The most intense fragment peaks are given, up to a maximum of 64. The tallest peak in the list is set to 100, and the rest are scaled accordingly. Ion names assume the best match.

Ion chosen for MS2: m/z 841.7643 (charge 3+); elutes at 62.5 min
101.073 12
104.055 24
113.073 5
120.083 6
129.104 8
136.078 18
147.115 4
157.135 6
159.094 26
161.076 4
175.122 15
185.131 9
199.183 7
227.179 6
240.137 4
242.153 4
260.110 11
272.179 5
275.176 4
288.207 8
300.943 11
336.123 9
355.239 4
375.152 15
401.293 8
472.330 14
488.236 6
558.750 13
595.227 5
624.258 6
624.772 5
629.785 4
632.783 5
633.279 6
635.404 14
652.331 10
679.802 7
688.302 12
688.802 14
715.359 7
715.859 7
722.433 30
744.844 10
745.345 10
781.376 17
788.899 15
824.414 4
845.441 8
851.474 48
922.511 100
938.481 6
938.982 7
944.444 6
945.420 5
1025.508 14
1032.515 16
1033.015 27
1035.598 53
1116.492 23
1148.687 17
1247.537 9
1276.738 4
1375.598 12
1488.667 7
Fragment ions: y8 = 922.511, y9 = 1035.598, y7 = 851.474, y6 = 722.433, immonium M = 104.055, b10 = 1116.492, immonium Y = 136.078, y10 = 1148.687, b7 = 781.376, y1 = 175.122, y4 = 472.330, b12(2+) M+1 = 688.802, b10(2+) = 558.750, immonium Q = 101.073, b12(2+) = 688.302, b12 = 1375.598, int MQ = 260.110, b13(2+) M+1 = 745.345, b13(2+) = 744.844, b6 = 652.331, int YGD = 336.123, int IA = 185.131, b11 = 1247.537, y2 = 288.207, y3 = 401.293, int LI-CO = 199.183, b13 = 1488.667, int IA-CO = 157.135, b8 = 944.444, int LI = 227.179, int QLI = 355.239, int QL = 242.153, y11 = 1276.738
Top candidate: MVHNGIEYGDMQLIAESYALLR
Probability: 99%
Mods: none | Formula: C111H175N29O34S2 | Precursor error: +16.4 ppm | Share of listed intensity explained: 67% | Species: Carnobacterium maltaromaticum | Residues the ladder does not order: M1-I6, G9-D10, S17-Y18

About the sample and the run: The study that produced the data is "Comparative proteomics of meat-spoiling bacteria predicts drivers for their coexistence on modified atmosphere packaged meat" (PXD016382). Sample conditions: material: bacterial cells; medium: meat simulation medium; time: exponential growth phase. Digest: trypsin. Tandem mass spectra were obtained on Q Exactive HF-X by means of HCD fragmentation.